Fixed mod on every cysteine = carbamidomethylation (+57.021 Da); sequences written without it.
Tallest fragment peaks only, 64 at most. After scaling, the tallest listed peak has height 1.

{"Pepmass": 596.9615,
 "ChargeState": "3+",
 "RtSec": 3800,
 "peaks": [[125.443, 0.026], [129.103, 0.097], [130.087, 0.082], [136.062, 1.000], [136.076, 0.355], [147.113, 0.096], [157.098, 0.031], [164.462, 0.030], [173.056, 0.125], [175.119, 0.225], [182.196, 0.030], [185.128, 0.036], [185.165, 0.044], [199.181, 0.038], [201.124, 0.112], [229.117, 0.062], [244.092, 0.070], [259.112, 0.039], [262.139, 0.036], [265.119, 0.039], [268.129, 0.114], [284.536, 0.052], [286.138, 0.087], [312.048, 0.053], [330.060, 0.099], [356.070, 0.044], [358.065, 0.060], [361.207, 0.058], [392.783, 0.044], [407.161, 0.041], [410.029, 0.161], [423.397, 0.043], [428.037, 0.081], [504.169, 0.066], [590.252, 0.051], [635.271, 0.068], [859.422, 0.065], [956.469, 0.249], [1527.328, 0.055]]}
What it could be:
* DGAYDLVVPSTYFVDK [99%]
PTMs: none
Chemical formula: C83H121N17O27
Monoisotopic mass: 1787.8618 Da
Precursor error: +0.5 ppm
Explained intensity: 40%
Observed mass: 1787.863 Da
Explained peaks:
129.103 → y1-H2O
130.087 → y1-NH3
136.076 → immonium Y
147.113 → y1
173.056 → b2
244.092 → b3
262.139 → y2
268.129 → internal PST-H2O
286.138 → internal PST
361.207 → y3
407.161 → b4
504.169 → b5-H2O
635.271 → b6
859.422 → y7
956.469 → y8

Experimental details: The peptides result from digestion with trypsin.